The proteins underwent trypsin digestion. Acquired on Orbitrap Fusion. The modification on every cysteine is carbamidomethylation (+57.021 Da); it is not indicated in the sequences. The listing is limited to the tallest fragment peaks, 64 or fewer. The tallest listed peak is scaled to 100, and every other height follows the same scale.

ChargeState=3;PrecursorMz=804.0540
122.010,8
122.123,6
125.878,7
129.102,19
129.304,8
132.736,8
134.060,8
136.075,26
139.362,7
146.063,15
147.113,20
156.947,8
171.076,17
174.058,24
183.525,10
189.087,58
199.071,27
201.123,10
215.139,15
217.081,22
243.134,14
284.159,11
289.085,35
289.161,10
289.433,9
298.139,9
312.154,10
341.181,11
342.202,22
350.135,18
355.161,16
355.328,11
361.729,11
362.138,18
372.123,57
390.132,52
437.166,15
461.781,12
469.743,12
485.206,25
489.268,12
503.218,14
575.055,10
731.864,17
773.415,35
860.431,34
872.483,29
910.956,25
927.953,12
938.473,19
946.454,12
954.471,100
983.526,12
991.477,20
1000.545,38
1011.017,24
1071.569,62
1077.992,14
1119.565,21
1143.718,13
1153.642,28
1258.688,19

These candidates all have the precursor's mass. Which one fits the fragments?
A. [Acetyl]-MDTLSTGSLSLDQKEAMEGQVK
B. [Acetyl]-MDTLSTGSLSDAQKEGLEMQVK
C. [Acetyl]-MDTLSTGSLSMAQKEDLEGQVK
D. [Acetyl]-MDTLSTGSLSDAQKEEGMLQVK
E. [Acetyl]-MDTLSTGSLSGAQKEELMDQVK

Option E. b and y ions with a match: 10 for A, 10 for B, 10 for C, 10 for D and 13 for E.

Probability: 99%
Peaks accounted for: y1 (147.113), y4 (489.268), y8 (991.477), y9 (1119.565), y13(2+) (731.864), y16(2+) (860.431), y17(2+) (910.956), y18(2+) (954.471), y19(2+) (1011.017), b1 (174.058), b2 (289.085), b3 (390.132), b4 (503.218), y1-H2O (129.102), b3-H2O (372.123), b4-H2O (485.206), a1 (146.063), a3 (362.138), internal ST-H2O (171.076), internal ST (189.087), internal DT-H2O (199.071), internal LS (201.123), internal TL (215.139), internal DT (217.081), internal EL (243.134)